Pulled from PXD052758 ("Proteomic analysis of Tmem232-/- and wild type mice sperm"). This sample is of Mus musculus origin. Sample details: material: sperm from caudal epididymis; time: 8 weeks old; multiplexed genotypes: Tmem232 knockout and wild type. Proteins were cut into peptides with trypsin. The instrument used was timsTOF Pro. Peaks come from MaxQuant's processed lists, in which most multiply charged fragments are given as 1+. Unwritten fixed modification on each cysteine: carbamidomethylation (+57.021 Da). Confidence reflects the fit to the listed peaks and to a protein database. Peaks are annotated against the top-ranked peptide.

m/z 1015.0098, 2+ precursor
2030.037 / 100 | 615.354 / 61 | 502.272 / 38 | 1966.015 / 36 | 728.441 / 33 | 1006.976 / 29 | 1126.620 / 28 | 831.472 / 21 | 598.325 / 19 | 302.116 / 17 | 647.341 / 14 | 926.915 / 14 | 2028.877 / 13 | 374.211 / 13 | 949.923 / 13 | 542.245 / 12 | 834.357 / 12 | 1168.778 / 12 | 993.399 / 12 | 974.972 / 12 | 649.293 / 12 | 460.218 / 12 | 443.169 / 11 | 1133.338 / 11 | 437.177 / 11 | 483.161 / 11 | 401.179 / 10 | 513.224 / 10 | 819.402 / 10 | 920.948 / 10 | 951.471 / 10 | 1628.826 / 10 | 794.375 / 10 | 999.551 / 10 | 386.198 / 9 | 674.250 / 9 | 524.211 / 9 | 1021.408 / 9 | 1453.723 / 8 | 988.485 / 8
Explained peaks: 302.12: b3, 374.21: y3, 386.20: VSAQ internal, 401.18: b4, 502.27: y4, 598.33: y5-NH3, 615.35: y5, 728.44: y6, 1126.62: y10, 1453.72: y13-NH3, 1628.83: y15
Rank 1: GPM[Oxidation]VSAQESQAQAILQQAR
P(correct): 90%
Other contenders: nothing close
Modified residues: oxidation on M3; Monoisotopic mass: 2028.0058 Da; Intensity explained: 35%; Bonds covered: 7 of 18